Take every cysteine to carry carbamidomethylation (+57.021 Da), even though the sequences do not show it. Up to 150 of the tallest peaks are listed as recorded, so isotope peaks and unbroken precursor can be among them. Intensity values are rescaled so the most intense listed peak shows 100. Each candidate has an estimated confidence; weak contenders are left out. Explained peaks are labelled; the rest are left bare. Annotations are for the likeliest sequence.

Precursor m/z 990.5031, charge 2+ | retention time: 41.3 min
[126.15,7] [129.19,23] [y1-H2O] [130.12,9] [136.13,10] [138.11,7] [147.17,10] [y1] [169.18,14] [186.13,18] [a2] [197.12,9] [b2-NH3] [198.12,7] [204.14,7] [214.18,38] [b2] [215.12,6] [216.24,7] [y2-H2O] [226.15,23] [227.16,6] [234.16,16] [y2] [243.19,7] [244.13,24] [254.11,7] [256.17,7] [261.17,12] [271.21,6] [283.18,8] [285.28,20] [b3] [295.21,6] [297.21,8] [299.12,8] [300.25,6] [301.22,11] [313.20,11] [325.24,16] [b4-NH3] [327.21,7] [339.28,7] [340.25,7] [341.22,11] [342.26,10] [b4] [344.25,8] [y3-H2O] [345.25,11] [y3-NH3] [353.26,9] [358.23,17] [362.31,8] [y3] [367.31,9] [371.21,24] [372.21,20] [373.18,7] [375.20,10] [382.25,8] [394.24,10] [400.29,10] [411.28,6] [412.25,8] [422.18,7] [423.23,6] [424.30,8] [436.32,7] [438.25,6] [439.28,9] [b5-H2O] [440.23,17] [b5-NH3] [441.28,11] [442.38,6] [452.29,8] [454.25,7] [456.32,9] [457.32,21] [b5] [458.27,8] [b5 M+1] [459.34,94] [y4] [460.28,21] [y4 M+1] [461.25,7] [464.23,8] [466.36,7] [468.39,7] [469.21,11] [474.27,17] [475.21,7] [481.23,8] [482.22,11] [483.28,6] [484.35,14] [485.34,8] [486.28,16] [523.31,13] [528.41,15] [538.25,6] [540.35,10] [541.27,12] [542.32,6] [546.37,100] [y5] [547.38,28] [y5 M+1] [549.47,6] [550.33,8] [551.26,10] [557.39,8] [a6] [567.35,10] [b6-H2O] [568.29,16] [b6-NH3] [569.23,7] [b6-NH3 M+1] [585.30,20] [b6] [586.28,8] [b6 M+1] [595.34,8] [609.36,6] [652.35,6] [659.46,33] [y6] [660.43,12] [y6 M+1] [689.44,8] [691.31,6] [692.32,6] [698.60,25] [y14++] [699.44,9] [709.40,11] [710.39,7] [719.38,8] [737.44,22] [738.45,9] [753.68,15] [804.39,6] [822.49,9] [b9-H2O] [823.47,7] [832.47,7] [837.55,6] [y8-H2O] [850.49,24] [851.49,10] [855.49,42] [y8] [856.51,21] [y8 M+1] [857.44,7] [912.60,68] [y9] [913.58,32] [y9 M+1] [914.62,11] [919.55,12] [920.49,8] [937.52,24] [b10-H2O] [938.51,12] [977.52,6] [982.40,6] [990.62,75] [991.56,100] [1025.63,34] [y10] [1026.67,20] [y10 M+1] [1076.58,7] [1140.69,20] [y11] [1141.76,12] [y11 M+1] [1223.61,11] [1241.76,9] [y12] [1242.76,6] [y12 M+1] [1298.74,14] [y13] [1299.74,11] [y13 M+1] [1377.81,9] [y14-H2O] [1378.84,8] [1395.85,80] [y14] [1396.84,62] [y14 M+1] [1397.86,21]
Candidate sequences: {"VNAGDQPGTDLGPVISPQSK": "99%"}
Mods: none; Molecular formula: C84H138N24O31; Monoisotopic mass: 1978.9960 Da; Precursor mass error: -2.2 ppm; Source protein: methylmalonate-semialdehyde dehydrogenase (CoA acylating) (A0A913X591); Protein positions: 333-352; Taxon: Exaiptasia diaphana; Precursor neutral mass: 1978.992 Da

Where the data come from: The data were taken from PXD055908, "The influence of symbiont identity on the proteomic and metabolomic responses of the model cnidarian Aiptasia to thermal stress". Species of origin: Exaiptasia diaphana. Enzyme: trypsin. MS/MS on Orbitrap Fusion Lumos, fragmentation by HCD. Expect fragment mass errors of up to 0.5 m/z.